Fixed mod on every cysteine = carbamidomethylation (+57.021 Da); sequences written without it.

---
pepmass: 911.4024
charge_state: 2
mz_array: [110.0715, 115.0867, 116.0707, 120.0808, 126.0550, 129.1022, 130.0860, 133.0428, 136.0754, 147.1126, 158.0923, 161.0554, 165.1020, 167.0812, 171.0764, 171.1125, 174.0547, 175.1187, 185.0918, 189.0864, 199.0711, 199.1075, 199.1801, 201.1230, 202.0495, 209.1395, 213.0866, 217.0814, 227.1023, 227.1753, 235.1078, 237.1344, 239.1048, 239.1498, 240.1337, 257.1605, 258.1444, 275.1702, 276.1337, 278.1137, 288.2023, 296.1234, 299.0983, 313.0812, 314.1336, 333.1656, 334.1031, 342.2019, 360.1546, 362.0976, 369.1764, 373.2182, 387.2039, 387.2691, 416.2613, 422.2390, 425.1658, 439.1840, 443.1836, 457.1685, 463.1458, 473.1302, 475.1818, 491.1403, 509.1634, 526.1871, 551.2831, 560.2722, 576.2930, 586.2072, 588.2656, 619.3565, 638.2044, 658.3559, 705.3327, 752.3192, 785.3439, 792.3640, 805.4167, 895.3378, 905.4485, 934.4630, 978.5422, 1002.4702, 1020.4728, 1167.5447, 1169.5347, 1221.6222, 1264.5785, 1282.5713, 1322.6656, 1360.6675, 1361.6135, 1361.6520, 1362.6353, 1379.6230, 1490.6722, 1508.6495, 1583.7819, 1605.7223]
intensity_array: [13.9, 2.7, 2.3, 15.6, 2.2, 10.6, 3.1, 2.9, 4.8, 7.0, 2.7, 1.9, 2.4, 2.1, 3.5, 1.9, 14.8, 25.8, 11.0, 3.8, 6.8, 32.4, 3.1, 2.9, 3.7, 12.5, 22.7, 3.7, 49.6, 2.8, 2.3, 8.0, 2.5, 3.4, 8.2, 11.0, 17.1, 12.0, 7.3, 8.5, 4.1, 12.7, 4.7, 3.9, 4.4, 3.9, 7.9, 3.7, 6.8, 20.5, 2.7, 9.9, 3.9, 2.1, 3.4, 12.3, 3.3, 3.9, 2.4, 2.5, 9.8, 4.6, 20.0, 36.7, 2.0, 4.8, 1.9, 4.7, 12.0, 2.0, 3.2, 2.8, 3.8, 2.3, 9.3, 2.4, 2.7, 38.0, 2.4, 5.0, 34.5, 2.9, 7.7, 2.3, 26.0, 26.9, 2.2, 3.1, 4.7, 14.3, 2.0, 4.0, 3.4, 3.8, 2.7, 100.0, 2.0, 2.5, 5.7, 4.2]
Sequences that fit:
1. ESPEPDFDLSECQLR | secure, 99%
Monoisotopic mass: 1820.7887 Da | Mass error: +0.9 ppm | Bond coverage: 13 of 14 | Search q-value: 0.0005
Fragment ions: 1379.6230 (y11), 227.1023 (PE internal), 792.3640 (y6), 905.4485 (y7), 199.1075 (PE-CO internal), 1167.5447 (y9), 1020.4728 (y8), 175.1187 (y1), 213.0866 (PD internal), 475.1818 (PDFD internal), 120.0808 (F immonium), 1282.5713 (y10), 296.1234 (b3-H2O), 576.2930 (y4), 185.0918 (SP internal), 705.3327 (y5), 199.0711 (b2-H2O), 360.1546 (PDF internal), 314.1336 (b3), 1605.7223 (y13), 288.2023 (y2), 439.1840 (PEPD internal), 189.0864 (a2), 217.0814 (b2), 1361.6135 (y11-H2O), 416.2613 (y3), 425.1658 (b4-H2O), 588.2656 (PDFDL internal), 133.0428 (C(cam) immonium), 201.1230 (LS internal), 158.0923 (y1-NH3), 1002.4702 (y8-H2O), 167.0812 (SP-H2O internal)

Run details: The study covers Spodoptera frugiperda and Trichoplusia ni. The digesting enzyme was trypsin. The peak lists were processed by MaxQuant, which moves fragments of known charge to their 1+ m/z.